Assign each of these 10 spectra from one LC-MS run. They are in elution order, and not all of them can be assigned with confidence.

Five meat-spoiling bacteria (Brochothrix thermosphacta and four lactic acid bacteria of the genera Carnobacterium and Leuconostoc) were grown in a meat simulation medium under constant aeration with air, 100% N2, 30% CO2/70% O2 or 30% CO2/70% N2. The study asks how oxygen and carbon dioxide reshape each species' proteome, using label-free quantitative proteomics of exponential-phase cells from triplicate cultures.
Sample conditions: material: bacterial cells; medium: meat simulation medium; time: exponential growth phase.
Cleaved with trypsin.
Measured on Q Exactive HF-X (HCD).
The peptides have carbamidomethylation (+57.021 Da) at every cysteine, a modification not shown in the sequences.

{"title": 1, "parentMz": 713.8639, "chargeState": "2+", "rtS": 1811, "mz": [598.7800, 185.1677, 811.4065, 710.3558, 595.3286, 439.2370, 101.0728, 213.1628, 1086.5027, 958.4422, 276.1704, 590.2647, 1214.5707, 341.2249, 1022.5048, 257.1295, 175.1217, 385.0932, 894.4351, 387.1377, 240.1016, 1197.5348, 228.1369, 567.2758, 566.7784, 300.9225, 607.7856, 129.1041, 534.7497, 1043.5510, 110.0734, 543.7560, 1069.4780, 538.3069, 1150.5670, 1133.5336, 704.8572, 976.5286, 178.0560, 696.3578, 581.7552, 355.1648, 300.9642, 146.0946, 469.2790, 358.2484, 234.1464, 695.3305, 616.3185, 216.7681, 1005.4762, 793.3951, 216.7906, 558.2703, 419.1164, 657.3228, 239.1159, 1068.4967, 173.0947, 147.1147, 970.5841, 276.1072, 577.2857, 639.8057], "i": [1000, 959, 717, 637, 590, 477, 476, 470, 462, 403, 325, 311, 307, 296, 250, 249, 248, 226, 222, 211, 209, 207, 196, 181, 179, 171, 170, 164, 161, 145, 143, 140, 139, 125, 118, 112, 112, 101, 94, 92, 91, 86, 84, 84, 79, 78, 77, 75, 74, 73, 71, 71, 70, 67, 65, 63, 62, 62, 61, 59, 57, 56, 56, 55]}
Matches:
1. IVQQM(ox)TN(deam)GVYTR, probability 0.99
Interpreted peaks: 101.0728: Q immonium, 175.1217: y1, 185.1677: a2, 213.1628: b2, 228.1369: internal VQ, 257.1295: internal QQ, 276.1072: internal QM(ox), 276.1704: y2, 341.2249: b3, 439.2370: y3, 469.2790: b4, 534.7497: y9-H2O++, 538.3069: y4, 543.7560: y9++, 595.3286: y5, 598.7800: y10-H2O++, 607.7856: y10++, 616.3185: b5, 657.3228: y11++, 704.8572: precursor-H2O++, 710.3558: y6, 793.3951: y7-H2O, 811.4065: y7, 958.4422: y8, 1022.5048: y9-CH4SO, 1068.4967: y9-H2O, 1069.4780: y9-NH3, 1086.5027: y9, 1150.5670: y10-CH4SO, 1197.5348: y10-NH3, 1214.5707: y10

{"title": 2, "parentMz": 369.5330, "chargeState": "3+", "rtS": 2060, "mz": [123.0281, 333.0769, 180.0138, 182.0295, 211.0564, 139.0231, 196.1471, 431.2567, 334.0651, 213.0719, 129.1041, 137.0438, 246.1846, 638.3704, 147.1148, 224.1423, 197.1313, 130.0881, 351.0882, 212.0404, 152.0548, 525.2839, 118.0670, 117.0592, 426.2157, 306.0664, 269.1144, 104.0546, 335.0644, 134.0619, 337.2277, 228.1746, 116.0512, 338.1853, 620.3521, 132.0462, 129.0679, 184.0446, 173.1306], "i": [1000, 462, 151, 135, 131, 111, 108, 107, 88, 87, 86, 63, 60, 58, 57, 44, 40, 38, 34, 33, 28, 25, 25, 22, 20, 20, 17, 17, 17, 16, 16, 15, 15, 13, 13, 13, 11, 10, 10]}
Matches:
1. QINMDMVKK, probability 0.40
Interpreted peaks: 104.0546: M immonium, 130.0881: y1-NH3, 147.1148: y1, 224.1423: b2-H2O, 338.1853: b3-H2O, 620.3521: y5

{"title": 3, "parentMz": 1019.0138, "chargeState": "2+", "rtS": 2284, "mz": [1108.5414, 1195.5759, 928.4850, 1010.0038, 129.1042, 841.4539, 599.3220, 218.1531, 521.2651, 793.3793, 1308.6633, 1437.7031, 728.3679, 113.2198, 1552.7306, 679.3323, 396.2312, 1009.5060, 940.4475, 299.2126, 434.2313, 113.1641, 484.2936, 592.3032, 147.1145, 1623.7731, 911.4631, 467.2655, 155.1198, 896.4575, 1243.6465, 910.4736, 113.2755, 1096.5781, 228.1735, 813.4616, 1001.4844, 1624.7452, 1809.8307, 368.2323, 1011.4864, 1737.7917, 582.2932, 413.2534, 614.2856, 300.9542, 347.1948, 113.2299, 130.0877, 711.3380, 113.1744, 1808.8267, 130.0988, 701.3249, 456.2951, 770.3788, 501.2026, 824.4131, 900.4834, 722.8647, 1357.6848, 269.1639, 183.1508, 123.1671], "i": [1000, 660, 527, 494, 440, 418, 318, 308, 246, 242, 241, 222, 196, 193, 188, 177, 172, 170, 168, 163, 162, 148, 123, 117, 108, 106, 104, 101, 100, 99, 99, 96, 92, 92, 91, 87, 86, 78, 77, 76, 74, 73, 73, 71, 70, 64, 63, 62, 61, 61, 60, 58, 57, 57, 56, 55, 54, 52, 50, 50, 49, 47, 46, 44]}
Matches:
1. KVANADELSPAFNSASSEAK via the M+1 peak, probability 0.99
Interpreted peaks: 129.1042: y1-H2O, 130.0877: y1-NH3, 147.1145: y1, 218.1531: y2, 228.1735: b2, 299.2126: b3, 347.1948: y3, 396.2312: b4-NH3, 413.2534: b4, 434.2313: y4, 456.2951: a5, 467.2655: b5-NH3, 484.2936: b5, 521.2651: y5, 582.2932: b6-NH3, 592.3032: y6, 599.3220: b6, 679.3323: y7, 711.3380: b7-NH3, 722.8647: b14++, 728.3679: b7, 793.3793: y8, 813.4616: a8, 841.4539: b8, 900.4834: a9, 910.4736: b9-H2O, 911.4631: b9-NH3, 928.4850: b9, 940.4475: y9, 1009.5060: precursor-H2O++, 1010.0038: precursor-NH3++, 1011.4864: y10, 1096.5781: b11, 1108.5414: y11, 1195.5759: y12, 1243.6465: b12, 1308.6633: y13, 1357.6848: b13, 1437.7031: y14, 1552.7306: y15, 1623.7731: y16

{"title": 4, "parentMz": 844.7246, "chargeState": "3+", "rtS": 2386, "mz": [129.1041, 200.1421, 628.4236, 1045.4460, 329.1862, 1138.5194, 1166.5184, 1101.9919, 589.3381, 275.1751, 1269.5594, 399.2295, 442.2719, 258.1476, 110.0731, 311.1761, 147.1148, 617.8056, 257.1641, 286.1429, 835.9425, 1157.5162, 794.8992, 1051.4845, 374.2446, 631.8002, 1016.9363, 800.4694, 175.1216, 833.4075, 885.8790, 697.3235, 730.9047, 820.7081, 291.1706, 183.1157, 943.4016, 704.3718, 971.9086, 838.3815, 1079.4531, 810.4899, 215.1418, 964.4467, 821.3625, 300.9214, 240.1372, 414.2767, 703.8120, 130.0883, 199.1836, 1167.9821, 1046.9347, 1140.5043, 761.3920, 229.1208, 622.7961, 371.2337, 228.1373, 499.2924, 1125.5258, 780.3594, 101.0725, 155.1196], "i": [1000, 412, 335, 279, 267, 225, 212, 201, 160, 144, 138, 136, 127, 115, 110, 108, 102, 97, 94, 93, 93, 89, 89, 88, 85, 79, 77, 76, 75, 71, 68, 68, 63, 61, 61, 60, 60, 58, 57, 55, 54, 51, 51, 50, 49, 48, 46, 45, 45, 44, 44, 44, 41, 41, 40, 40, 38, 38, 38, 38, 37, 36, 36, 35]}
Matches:
1. AKELGFDYNSHMSSMEDSQVQK via the M+1 peak, probability 0.99
Interpreted peaks: 101.0725: Q immonium, 110.0731: H immonium, 129.1041: y1-H2O, 130.0883: y1-NH3, 147.1148: y1, 183.1157: b2-NH3, 200.1421: b2, 228.1373: internal QV, 257.1641: y2-H2O, 258.1476: y2-NH3, 275.1751: y2, 311.1761: b3-H2O, 329.1862: b3, 371.2337: internal KEL, 374.2446: y3, 414.2767: a4, 442.2719: b4, 499.2924: b5, 589.3381: y5, 622.7961: b11-H2O++, 631.8002: b11++, 697.3235: b12++, 703.8120: y12++, 704.3718: y6, 761.3920: b7, 820.7081: y21+++, 833.4075: y7, 838.3815: precursor-H2O+++, 885.8790: y15++, 943.4016: y16++, 964.4467: y8, 971.9086: b17++, 1016.9363: y17++, 1045.4460: y18++, 1051.4845: y9, 1079.4531: b19++, 1101.9919: y19++, 1125.5258: b10, 1138.5194: y10, 1157.5162: y20-H2O++, 1166.5184: y20++, 1269.5594: y11

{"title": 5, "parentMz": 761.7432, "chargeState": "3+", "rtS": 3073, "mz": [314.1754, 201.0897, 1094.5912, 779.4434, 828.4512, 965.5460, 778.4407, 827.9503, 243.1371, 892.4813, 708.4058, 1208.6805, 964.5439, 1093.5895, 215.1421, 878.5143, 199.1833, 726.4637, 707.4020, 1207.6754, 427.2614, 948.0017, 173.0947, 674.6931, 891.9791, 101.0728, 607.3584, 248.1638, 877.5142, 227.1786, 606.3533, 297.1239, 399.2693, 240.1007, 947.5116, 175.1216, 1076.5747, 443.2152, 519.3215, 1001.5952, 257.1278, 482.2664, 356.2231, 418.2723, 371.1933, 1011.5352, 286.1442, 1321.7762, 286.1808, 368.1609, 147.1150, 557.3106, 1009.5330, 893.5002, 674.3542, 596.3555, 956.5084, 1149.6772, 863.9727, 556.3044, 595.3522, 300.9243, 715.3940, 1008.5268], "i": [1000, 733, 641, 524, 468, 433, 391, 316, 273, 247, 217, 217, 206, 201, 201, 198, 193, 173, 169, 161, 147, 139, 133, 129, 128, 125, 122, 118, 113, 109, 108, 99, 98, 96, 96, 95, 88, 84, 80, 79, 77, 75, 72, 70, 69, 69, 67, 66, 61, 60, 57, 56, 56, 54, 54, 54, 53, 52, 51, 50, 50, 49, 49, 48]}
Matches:
1. IEQQGAPQGSHFFQPELVIR via the M+2 peak, probability 0.85
Interpreted peaks: 101.0728: Q immonium, 175.1216: y1, 215.1421: a2, 243.1371: b2, 371.1933: b3, 715.3940: y12++, 726.4637: y6, 827.9503: y14++, 828.4512: y14++ isotope, 891.9791: y16++, 892.4813: y16++ isotope, 1001.5952: y8, 1011.5352: y18-NH3++

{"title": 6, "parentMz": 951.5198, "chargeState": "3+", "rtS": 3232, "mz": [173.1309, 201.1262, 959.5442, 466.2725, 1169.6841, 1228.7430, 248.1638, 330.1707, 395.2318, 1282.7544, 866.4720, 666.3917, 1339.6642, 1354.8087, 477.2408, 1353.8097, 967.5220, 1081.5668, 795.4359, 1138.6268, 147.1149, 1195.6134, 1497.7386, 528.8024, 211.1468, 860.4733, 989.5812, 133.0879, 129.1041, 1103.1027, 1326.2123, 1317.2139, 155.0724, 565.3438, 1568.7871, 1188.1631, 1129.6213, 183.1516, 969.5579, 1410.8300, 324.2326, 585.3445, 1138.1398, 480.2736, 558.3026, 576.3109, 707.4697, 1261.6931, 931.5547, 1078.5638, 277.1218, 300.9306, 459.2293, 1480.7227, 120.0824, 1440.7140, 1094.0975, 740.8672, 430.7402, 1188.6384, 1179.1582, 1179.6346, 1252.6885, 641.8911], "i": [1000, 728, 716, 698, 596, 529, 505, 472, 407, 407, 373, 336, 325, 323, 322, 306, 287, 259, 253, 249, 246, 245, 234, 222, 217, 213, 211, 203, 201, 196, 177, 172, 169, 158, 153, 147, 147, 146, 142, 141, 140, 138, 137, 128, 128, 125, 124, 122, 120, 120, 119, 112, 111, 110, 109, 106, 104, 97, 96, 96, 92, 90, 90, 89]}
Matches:
1. TVEFVAGRVPIIAGTGSNNTAETVAFTK via the M+2 peak, probability 0.99
Interpreted peaks: 120.0824: F immonium, 129.1041: y1-H2O, 147.1149: y1, 173.1309: a2, 183.1516: internal PI-CO, 201.1262: b2, 211.1468: internal PI, 248.1638: y2, 277.1218: internal EF, 324.2326: internal PII, 330.1707: b3, 395.2318: y3, 430.7402: b8++, 459.2293: b4-H2O, 466.2725: y4, 477.2408: b4, 480.2736: b9++, 528.8024: b10++, 558.3026: b5-H2O, 565.3438: y5, 576.3109: b5, 585.3445: b11++, 641.8911: b12++, 666.3917: y6, 795.4359: y7, 860.4733: b8, 866.4720: y8, 931.5547: a9, 959.5442: b9, 967.5220: y9, 1081.5668: y10, 1094.0975: y22-NH3++, 1169.6841: b11, 1195.6134: y11, 1252.6885: y25-NH3++, 1339.6642: y13, 1353.8097: b13, 1354.8087: b13 isotope, 1410.8300: b14, 1440.7140: y14, 1480.7227: y15-NH3, 1497.7386: y15, 1568.7871: y16

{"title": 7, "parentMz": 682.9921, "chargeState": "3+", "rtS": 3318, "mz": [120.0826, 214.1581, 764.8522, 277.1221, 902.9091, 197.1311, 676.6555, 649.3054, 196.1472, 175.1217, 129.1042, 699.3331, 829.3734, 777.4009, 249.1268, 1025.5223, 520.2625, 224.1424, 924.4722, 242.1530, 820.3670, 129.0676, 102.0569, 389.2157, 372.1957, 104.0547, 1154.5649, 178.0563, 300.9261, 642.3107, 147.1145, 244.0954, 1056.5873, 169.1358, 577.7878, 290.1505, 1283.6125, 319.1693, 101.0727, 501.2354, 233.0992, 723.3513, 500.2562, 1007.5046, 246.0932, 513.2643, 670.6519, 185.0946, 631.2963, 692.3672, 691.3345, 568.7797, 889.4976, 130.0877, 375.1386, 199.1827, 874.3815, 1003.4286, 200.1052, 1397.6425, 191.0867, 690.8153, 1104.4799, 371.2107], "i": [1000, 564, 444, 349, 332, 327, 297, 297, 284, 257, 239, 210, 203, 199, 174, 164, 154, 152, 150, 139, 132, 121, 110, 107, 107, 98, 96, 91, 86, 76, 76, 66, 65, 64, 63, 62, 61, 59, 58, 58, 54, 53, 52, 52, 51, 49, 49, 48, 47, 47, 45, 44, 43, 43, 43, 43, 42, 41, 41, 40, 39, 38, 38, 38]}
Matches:
1. QIFEMNEETFKEMVDR via the M+1 peak, probability 0.99
Interpreted peaks: 101.0727: a1, 102.0569: E immonium, 104.0547: M immonium, 120.0826: F immonium, 175.1217: y1, 214.1581: a2, 224.1424: b2-H2O, 242.1530: b2, 244.0954: internal NE, 246.0932: internal MN, 249.1268: internal TF, 277.1221: internal FE, 290.1505: y2, 371.2107: b3-H2O, 372.1957: b3-NH3, 375.1386: internal EMN, 500.2562: b4-H2O, 501.2354: b4-NH3, 513.2643: y8++, 520.2625: y4, 568.7797: y9-H2O++, 577.7878: y9++, 631.2963: b5-H2O, 642.3107: y10++, 649.3054: b5, 676.6555: precursor-H2O+++, 690.8153: b11-NH3++, 699.3331: b11++, 764.8522: y12++, 777.4009: y6, 820.3670: b13-H2O++, 829.3734: b13++, 874.3815: b7-H2O, 902.9091: y14++, 924.4722: y7, 1003.4286: b8-H2O, 1007.5046: y8-H2O, 1025.5223: y8, 1104.4799: b9-H2O, 1154.5649: y9, 1283.6125: y10, 1397.6425: b11

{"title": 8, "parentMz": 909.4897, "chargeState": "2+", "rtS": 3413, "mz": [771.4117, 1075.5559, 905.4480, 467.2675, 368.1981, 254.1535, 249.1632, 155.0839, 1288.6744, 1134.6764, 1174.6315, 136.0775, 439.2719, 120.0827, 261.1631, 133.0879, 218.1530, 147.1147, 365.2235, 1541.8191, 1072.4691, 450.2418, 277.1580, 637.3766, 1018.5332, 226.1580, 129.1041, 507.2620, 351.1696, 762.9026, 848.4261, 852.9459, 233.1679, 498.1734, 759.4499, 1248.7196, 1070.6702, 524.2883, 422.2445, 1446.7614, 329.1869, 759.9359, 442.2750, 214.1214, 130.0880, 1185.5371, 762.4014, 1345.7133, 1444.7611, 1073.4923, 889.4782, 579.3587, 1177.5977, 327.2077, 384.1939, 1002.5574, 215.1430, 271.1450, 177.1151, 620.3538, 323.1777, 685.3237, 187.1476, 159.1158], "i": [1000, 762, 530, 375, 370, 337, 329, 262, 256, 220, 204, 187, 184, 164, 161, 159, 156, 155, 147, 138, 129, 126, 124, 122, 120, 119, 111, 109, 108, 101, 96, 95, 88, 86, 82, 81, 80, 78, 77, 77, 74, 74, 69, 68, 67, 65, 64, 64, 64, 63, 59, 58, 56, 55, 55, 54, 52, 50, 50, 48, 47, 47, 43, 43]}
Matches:
1. IYPGVNVGIGGD(-h2o)DTLFAK, probability 0.45
2. IYPGVNVGIGGDD(-h2o)TLFAK, probability 0.45
Same sequence; the site is what is uncertain.
Interpreted peaks for the leading candidate: 120.0827: F immonium, 129.1041: y1-H2O, 130.0880: y1-NH3, 136.0775: Y immonium, 147.1147: y1, 155.0839: internal PG, 187.1476: internal TL-CO, 214.1214: internal VN, 215.1430: internal TL, 218.1530: y2, 233.1679: internal LF-CO, 249.1632: a2, 254.1535: internal PGV, 261.1631: internal LF, 271.1450: internal GVN, 277.1580: b2, 327.2077: internal VGIG, 365.2235: y3, 368.1981: internal PGVN, 467.2675: internal PGVNV, 524.2883: internal PGVNVG, 579.3587: y5, 762.4014: y16-H2O++, 762.9026: y16-NH3++, 771.4117: y16++, 848.4261: y8, 852.9459: y17++, 905.4480: y9, 1018.5332: y10, 1075.5559: y11, 1174.6315: y12, 1288.6744: y13, 1444.7611: y15, 1541.8191: y16

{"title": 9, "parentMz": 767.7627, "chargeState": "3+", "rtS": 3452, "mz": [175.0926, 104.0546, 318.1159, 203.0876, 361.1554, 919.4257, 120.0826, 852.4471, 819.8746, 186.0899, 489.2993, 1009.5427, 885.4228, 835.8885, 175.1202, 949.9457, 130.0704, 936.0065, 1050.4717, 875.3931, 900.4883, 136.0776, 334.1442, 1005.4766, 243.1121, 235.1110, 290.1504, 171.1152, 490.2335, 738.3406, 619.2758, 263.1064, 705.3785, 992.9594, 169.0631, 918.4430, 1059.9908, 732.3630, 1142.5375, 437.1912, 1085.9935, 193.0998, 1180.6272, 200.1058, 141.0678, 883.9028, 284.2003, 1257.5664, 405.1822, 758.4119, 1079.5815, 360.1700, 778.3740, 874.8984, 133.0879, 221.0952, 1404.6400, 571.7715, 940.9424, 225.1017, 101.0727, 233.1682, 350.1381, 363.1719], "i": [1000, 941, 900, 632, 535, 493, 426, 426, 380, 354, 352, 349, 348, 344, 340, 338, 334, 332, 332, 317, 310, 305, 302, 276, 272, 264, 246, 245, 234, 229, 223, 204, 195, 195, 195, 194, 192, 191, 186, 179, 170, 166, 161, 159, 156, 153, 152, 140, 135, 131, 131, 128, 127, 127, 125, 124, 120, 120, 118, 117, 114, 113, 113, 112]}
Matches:
1. VAIFAGNLSLAEMDRPQLLSR, probability 0.90
Interpreted peaks: 101.0727: Q immonium, 104.0546: M immonium, 120.0826: F immonium, 171.1152: b2, 175.1202: y1, 284.2003: b3, 758.4119: y13++, 900.4883: y16++, 936.0065: y17++, 1009.5427: y18++

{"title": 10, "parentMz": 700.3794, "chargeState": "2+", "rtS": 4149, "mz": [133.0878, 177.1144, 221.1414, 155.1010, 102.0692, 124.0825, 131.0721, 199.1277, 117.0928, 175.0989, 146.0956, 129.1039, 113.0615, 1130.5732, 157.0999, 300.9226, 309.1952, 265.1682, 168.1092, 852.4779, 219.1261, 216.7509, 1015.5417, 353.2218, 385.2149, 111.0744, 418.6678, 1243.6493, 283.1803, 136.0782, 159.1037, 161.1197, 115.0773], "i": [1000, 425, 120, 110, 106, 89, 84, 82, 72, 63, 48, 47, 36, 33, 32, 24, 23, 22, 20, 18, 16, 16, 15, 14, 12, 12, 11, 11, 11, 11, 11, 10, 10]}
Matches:
1. (carb)-IIDYMVAEFKK, probability 0.40
Interpreted peaks: 129.1039: a1, 136.0782: Y immonium, 157.0999: b1, 385.2149: b3, 852.4779: y7, 1015.5417: y8, 1130.5732: y9, 1243.6493: y10